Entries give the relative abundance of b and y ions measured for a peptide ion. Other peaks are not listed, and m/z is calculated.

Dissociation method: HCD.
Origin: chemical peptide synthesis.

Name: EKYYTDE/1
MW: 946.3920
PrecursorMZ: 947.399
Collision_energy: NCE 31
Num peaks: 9
148.06 13 y1
258.14 33 b2
263.09 19 y2
364.14 26 y3
421.21 100 b3
527.20 17 y4
584.27 36 b4
685.32 23 b5
800.35 20 b6

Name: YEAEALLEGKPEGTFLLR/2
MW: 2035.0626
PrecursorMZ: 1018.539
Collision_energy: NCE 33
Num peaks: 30
175.12 13 y1
288.20 3 y2
293.11 32 b2
364.15 23 b3
401.29 3 y3
493.19 13 b4
548.36 2 y4
559.32 1 y10^2
564.23 18 b5
623.84 2 y11^2
677.31 14 b6
680.39 4 y12^2
706.42 18 y6
736.93 6 y13^2
772.45 6 y14^2
790.40 4 b7
835.47 3 y7
836.97 3 y15^2
872.49 8 y16^2
919.44 3 b8
932.52 100 y8
937.01 1 y17^2
1060.61 12 y9
1117.64 57 y10
1246.68 45 y11
1359.76 40 y12
1472.85 16 y13
1543.88 8 y14
1672.93 2 y15
1743.96 2 y16

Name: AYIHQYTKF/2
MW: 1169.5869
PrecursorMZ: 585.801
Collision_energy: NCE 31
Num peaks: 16
166.09 40 y1
235.11 81 b2
294.18 62 y2
395.23 23 y3
412.21 45 y6^2
468.75 22 y7^2
485.25 55 b4
503.26 17 b8^2
550.28 18 y8^2
558.29 21 y4
613.31 51 b5
686.35 23 y5
776.37 37 b6
823.41 100 y6
877.42 52 b7
936.49 37 y7

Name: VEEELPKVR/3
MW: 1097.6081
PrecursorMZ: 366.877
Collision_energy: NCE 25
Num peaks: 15
175.12 10 y1
229.12 14 b2
250.17 17 y4^2
274.19 7 y2
306.71 12 y5^2
371.23 10 y6^2
402.28 6 y3
435.76 44 y7^2
487.20 2 b4
499.34 100 y4
500.28 91 y8^2
612.42 19 y5
741.46 18 y6
825.44 1 b7
870.50 1 y7

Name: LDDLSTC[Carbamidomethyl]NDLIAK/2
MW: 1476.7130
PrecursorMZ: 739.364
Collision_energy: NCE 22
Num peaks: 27
147.11 12 y1
218.15 41 y2
229.12 19 b2
331.23 14 y3
344.15 85 b3
444.32 6 y4
457.23 32 b4
511.25 4 y9^2
544.26 17 b5
559.34 3 y5
567.79 5 y10^2
625.31 12 y11^2
645.31 4 b6
673.39 11 y6
682.82 4 y12^2
805.34 2 b7
833.42 30 y7
919.38 2 b8
934.47 54 y8
1021.50 100 y9
1034.41 4 b9
1134.58 12 y10
1147.49 5 b10
1249.61 12 y11
1260.58 8 b11
1331.61 4 b12
1364.64 5 y12

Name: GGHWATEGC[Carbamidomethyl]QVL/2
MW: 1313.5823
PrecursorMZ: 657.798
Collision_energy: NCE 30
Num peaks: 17
132.10 30 y1
231.17 63 y2
252.11 22 b3
359.23 7 y3
370.16 6 b7^2
398.67 19 b8^2
438.19 27 b4
478.69 45 b9^2
509.23 59 b5
542.72 61 b10^2
592.25 44 b11^2
610.27 34 b6
739.32 59 b7
796.34 49 b8
956.37 51 b9
1084.43 100 b10
1183.49 10 b11

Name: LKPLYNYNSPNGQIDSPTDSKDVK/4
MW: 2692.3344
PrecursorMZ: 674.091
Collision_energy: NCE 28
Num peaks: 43
147.11 13 y1
242.19 41 b2
246.18 63 y2
288.67 2 y5^2
339.24 2 b3
361.21 6 y3
365.22 2 b6^2
445.23 18 y8^2
446.75 2 b7^2
452.32 2 b4
488.75 18 y9^2
489.30 2 y4
503.77 4 b8^2
534.27 36 y15^3
546.26 11 y10^2
547.29 6 b9^2
563.28 7 y16^3
576.34 10 y5
602.81 14 y11^2
615.39 4 b5
666.84 5 y12^2
681.35 3 b12^2
691.36 6 y6
695.35 18 y13^2
729.43 10 b6
745.38 3 b13^2
752.37 17 y14^2
800.89 100 y15^2
818.06 15 y22^3
844.41 30 y16^2
889.46 24 y8
892.49 7 b7
901.43 16 y17^2
902.95 1 b16^2
976.49 18 y9
982.96 4 y18^2
1006.54 8 b8
1039.98 2 y19^2
1091.52 21 y10
1093.57 15 b9
1121.52 4 y20^2
1204.61 8 y11
1389.69 2 y13

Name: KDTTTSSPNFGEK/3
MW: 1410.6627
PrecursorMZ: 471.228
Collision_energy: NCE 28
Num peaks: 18
147.11 5 y1
244.13 5 b2
276.16 2 y2
333.18 11 y3
345.18 5 b3
346.17 81 y6^2
389.69 12 y7^2
433.21 1 y8^2
446.22 10 b4
480.25 19 y4
547.27 12 b5
594.29 23 y5
634.30 15 b6
691.34 100 y6
721.34 13 b7
778.37 18 y7
865.41 12 y8
932.43 1 b9

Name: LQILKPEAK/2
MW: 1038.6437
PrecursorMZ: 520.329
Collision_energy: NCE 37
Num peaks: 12
147.11 9 y1
218.15 32 y2
242.15 63 b2
347.19 3 y3
355.23 13 b3
399.76 2 y7^2
444.25 100 y4
463.79 3 y8^2
572.34 21 y5
685.42 23 y6
798.51 33 y7
926.57 2 y8

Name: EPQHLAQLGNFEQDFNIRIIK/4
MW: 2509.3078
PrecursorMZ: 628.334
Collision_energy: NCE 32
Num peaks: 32
147.11 30 y1
187.14 4 y3^2
227.10 4 b2
260.20 15 y2
338.67 3 b6^2
373.28 5 y3
378.76 3 y6^2
402.70 3 b7^2
452.29 8 y7^2
474.93 3 y11^3
492.22 3 b4
509.81 12 y8^2
529.38 21 y4
573.84 44 y9^2
605.30 3 b5
638.36 47 y10^2
642.47 8 y5
676.34 14 b6
711.89 45 y11^2
719.39 3 y18^3
756.51 18 y6
768.91 40 y12^2
797.42 100 y13^2
804.40 16 b7
853.96 29 y14^2
903.58 26 y7
917.48 3 b8
917.99 4 y15^2
1018.60 27 y8
1146.66 23 y9
1275.71 11 y10
1593.84 1 y13

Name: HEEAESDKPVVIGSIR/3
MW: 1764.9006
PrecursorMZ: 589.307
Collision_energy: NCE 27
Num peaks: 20
267.11 25 b2
420.77 75 y8^2
432.26 33 y4
467.19 8 b4
484.82 17 y9^2
512.22 17 b9^2
545.34 42 y5
561.76 25 b10^2
585.85 8 y11^2
596.23 33 b5
611.29 17 b11^2
644.41 58 y6
683.26 17 b6
685.89 8 y13^2
743.48 25 y7
750.41 42 y14^2
798.29 67 b7
814.93 33 y15^2
840.53 100 y8
926.39 42 b8

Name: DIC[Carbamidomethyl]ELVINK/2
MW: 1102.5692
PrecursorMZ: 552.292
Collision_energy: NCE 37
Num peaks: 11
147.11 47 y1
229.12 35 b2
261.16 100 y2
374.24 82 y3
389.15 13 b3
473.31 38 y4
518.19 17 b4
586.39 38 y5
631.28 4 b5
715.43 28 y6
875.47 45 y7

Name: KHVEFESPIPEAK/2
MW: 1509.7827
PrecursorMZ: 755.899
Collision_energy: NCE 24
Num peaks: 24
147.11 4 y1
218.15 14 y2
266.16 17 b2
347.19 3 y3
365.23 10 b3
444.25 42 y4
494.27 5 b4
641.34 6 b5
647.33 3 b11^2
654.38 5 y6
682.85 4 b12^2
691.85 100 y12^2
741.41 6 y7
770.38 5 b6
857.42 5 b7
870.46 7 y8
1017.53 10 y9
1067.55 40 b9
1146.57 21 y10
1164.60 2 b10
1245.64 27 y11
1293.65 8 b11
1364.68 5 b12
1382.70 4 y12